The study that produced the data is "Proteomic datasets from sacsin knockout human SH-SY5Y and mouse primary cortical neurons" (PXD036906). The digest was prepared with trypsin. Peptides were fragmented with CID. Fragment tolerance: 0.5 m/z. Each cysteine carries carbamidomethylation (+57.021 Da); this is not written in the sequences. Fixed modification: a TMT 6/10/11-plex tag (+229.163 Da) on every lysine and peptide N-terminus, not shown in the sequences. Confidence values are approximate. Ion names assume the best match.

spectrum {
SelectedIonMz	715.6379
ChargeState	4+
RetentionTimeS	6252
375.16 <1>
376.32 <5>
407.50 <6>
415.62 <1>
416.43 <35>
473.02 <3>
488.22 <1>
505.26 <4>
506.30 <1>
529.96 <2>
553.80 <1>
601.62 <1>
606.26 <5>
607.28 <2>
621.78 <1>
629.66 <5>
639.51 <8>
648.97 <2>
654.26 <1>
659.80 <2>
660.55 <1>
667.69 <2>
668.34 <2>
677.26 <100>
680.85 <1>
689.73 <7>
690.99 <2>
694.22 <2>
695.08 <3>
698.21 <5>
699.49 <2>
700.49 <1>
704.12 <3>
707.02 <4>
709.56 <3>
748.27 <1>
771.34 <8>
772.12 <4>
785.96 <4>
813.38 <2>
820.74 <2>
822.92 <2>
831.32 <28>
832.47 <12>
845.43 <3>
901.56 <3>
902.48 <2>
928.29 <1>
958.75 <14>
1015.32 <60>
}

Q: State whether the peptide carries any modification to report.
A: None to report.

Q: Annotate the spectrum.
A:
376.32	y1 +K
505.26	y2 +E
606.26	y3 +T
831.32	y5 +PQ
416.43	y5 2+
689.73	b11 2+
771.34	b12 2+ +Y
901.56	b14 2+ +PY
958.75	b15 2+ +N
1015.32	b16 2+ +I
813.38	y5-H2O
506.30	y2 M+1
607.28	y3 M+1
832.47	y5 M+1

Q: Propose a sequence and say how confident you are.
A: NLDAVHDITVAYPYNIPQTEK - 0.99

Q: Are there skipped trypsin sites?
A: No missed sites.

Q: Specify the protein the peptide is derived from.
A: Lysocardiolipin acyltransferase 1 (Lclat1, Q3UN02), residues 212 to 232.

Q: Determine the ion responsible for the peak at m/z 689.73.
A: Assignment for m/z 689.73: b11 2+, i.e. the first 11 residues (NLDAVHDITVA), charge 2+.

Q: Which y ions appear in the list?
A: y1, y2, y3 and y5.